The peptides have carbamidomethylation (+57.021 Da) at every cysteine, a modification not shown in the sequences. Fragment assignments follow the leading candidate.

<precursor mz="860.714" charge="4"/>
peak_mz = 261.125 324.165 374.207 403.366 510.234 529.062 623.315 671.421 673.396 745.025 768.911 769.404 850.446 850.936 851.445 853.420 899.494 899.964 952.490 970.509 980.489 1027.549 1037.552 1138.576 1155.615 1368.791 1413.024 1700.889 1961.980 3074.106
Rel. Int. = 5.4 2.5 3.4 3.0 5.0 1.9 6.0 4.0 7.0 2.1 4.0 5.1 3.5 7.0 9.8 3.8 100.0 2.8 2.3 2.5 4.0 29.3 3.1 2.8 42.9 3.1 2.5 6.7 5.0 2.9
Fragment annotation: 673.40 y6, 899.49 y8 +PE, 1027.55 y10 +GA, 1155.62 y12 +GA, 324.17 b3 +SVH, 510.23 b5 +DA, 623.32 b6 +I, 853.42 b8 +MV, 952.49 b9 +V, 768.91 b14²⁺, 850.45 b15²⁺ +Y, 980.49 b17²⁺ +PY, 1138.58 y12-NH3, 261.13 int(YP), 374.21 int(PYI)
Proposed peptides:
- SVHDAIMVVKDVLEYPYILVGAGAPEGLLSQR - 90%
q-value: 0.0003 | Protein: Archaeal thermosome subunit (ths2, A0A060HGQ0) | Organism: Nitrososphaera viennensis

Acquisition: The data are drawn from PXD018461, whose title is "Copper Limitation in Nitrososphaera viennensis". Taxon: Nitrososphaera viennensis EN76. Recorded for this sample: strain: EN76; material: cells; treatment: copper limitation (TETA chelator); time: 13 days; extract: TRIzol protein extract. The digest was prepared with trypsin. The instrument in this experiment was Q Exactive Plus. Fragment peaks have been charge-reduced to 1+ wherever their charge could be determined.